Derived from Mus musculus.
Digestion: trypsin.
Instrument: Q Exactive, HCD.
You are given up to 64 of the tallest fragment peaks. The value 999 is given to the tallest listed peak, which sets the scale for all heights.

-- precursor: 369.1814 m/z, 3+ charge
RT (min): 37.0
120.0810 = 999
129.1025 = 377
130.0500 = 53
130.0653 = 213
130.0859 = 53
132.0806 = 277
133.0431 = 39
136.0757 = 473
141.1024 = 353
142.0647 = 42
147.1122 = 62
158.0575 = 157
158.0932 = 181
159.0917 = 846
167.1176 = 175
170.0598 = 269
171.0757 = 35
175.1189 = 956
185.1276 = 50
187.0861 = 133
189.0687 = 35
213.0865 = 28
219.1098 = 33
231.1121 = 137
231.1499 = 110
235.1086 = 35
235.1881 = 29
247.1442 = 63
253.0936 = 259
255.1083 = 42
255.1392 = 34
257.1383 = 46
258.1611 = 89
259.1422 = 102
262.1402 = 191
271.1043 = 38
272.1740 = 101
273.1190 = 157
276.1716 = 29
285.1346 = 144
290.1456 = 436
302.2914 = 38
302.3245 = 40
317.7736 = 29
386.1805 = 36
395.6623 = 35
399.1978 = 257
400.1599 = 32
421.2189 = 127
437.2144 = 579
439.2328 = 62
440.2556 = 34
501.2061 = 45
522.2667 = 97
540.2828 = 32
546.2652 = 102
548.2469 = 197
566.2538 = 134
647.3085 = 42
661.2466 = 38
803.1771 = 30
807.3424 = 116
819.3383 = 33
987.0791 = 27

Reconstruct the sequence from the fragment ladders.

Taking the precursor at m/z 369.1814 with its charge of 3+, we get a neutral mass of 1104.522 Da.

Start at 19.018 (water plus a proton) and follow the y series from the C-terminus:
y1 175.1189: +156.1011 = R
y2 290.1456: +115.0267 = D
y3 437.2144: +147.0688 = F
y4 566.2538: +129.0394 = E
Subtract the last y ion from the whole peptide (MH+): 539.28 = a gap that this step does not resolve

b fragments, read from the N-terminus, starting with one proton (1.007):
b2 276.1716: +275.1643 = tentatively F + K, order unknown
b3 439.2328: +163.0612 = Y
b4 540.2828: +101.0500 = T

These steps get as far as (275.1643 Da)YTEFDR, leaving the gaps open.

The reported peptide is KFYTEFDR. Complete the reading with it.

- KF: calculated 275.163, observed 275.1643
The whole peptide comes to 1104.524 Da, against 1104.522 measured.

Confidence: 99%
Marked peaks:
120.08 → imm F
136.08 → imm Y
158.09 → y1-NH3
175.12 → y1
219.11 → y3 2+
258.16 → b2-H2O
259.14 → b2-NH3
273.12 → y2-NH3
276.17 → b2
290.15 → y2
421.22 → b3-H2O
437.21 → y3
439.23 → b3
522.27 → b4-H2O
540.28 → b4
548.25 → y4-H2O
566.25 → y4